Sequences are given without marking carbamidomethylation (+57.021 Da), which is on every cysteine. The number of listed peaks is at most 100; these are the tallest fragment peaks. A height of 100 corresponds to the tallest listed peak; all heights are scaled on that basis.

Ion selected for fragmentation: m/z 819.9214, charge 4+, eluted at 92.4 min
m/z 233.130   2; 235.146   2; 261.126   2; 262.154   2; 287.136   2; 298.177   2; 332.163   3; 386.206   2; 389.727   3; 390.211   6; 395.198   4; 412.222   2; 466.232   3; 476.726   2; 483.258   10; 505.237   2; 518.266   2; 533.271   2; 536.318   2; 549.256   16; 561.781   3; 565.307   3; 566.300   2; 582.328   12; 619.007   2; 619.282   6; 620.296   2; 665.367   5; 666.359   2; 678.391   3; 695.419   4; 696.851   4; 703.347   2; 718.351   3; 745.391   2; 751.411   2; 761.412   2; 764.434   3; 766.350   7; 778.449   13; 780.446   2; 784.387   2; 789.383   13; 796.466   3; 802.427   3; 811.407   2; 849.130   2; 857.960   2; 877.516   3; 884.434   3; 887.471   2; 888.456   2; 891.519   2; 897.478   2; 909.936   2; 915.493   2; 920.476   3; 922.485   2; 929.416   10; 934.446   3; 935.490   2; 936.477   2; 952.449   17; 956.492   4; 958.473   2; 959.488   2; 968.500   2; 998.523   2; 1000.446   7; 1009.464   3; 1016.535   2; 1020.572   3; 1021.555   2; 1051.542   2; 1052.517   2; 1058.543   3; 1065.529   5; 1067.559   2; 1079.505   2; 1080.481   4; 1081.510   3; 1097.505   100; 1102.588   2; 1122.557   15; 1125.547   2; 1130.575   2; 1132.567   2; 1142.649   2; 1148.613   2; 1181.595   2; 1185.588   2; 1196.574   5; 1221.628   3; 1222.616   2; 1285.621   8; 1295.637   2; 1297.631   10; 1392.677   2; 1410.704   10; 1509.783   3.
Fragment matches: y3 +SQR (390.211), y4 +D (505.237), y5 +N (619.282), y6 +F (766.350), y7 +Y (929.416), y8 +A (1000.446), y9 +P (1097.505), y9²⁺ (549.256), y10 +V (1196.574), y11 +T (1297.631), y12 +I (1410.704), y13 +V (1509.783), b4 (518.266), b6 +AE (718.351), b7 +A (789.383), b7²⁺ (395.198), b8 +Y (952.449), b8²⁺ (476.726), b9 +L (1065.529), b9²⁺ (533.271), b10 +G (1122.557), b10²⁺ (561.781), b11 +Y (1285.621), b16²⁺ (884.434), y9-H2O (1079.505), y9-NH3 (1080.481), y12-H2O (1392.677), y12-H2O²⁺ (696.851), b8-CH4SO (888.456), b8-H2O (934.446), b11-CH4SO (1221.628), b21-NH3²⁺ (1130.575), int. YP-CO (233.130), int. YP (261.126), int. TNA (287.136), int. PVT (298.177), int. PAY (332.163), int. VTNA (386.206), int. PVTN (412.222), int. PVTNA (483.258), int. PVTNAV (582.328)
Proposed peptide: M[+15.9949]KEIAEAYLGYPVTNAVITVPAYFNDSQR
Conf.: 0.99
Modified residues: oxidation on M1; Precursor error: +12.0 ppm; Explained intensity: 68%; Source protein: Heat shock 70 kDa protein 1A (HSPA1A, P0DMV8)

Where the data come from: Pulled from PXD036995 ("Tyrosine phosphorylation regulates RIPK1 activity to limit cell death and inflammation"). Sample: Homo sapiens. Enzyme: trypsin. Peptides were fragmented with HCD and the spectra were recorded on Orbitrap Fusion.